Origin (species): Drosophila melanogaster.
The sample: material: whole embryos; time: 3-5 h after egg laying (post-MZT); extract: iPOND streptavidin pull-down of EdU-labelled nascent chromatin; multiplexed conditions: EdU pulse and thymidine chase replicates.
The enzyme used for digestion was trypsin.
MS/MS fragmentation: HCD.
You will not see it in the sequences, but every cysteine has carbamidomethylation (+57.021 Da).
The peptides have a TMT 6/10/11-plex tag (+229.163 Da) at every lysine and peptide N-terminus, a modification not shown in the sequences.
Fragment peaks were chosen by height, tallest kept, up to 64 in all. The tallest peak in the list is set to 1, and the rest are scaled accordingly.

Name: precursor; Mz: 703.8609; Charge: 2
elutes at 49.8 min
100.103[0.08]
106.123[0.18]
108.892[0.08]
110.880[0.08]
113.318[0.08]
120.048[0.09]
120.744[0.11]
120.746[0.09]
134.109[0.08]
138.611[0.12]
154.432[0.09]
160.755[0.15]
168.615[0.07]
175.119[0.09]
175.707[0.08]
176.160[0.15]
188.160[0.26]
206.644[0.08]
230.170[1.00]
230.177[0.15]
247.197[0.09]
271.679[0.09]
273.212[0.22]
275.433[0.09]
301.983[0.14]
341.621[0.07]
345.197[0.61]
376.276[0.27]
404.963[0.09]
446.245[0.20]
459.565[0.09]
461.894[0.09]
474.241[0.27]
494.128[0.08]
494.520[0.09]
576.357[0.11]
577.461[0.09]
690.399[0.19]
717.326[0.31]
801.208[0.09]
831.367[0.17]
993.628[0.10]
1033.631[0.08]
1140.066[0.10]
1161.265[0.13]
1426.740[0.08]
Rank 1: DEQDNAEK
Match probability: 0.98
Modifications: only the fixed ones | Error: -1.3 ppm | Share of listed intensity explained: 44% | Observed mass: 1405.707 Da
Peak assignments: 230.170 = whole tag, 345.197 = b1, 376.276 = y1, 446.245 = a2, 474.241 = b2, 576.357 = y3, 690.399 = y4, 717.326 = b4, 831.367 = b5